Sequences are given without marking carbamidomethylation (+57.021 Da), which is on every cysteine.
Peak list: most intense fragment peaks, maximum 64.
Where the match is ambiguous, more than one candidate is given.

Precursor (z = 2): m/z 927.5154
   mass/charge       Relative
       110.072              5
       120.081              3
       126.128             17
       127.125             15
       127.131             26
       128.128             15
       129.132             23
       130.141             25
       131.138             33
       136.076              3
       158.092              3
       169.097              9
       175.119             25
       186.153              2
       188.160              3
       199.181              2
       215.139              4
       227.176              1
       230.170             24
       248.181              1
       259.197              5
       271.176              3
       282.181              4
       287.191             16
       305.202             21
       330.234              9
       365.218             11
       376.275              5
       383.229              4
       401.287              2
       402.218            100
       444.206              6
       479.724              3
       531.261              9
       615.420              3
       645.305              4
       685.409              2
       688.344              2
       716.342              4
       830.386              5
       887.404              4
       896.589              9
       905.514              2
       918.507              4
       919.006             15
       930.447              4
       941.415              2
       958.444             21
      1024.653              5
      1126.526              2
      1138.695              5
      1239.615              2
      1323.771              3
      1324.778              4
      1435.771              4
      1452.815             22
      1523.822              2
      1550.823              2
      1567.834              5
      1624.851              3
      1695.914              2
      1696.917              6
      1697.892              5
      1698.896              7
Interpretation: TKGN[+0.9840]ENANGAPAITLLIR, low, 55%; or TKGNENANGAPAITLLIR picked at isotope +1, very low, 30%
The extra dalton could be deamidation or an isotope peak.
Source protein: FACT complex subunit SPT16 (SUPT16H, Q9Y5B9)
Position in protein: 91-108
Taxon: Homo sapiens
Precursor neutral mass: 1853.016 Da
Peak assignments (top candidate): y1 175.119; y3 401.287; y5 615.420; y8 896.589; y10 1024.653; y11 1138.695; y13 1323.771; y14 1452.815; y15 1567.834; y16 1624.851; b12 1126.526; y1-NH3 158.092; y2-NH3 271.176; y14-NH3 1435.771; y15-NH3 1550.823; p-H2O^2+ 918.507; p-NH3^2+ 919.006; y13 isotope 1324.778

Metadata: Organism: Homo sapiens. FASP tryptic digestion, TMT-10plex labelling, pooled and separated by HiRIEF isoelectric focusing (IPG strips), fractions run on nano C18 LC with Q Exactive, HCD MS/MS top 5. Method used for fragmentation: HCD.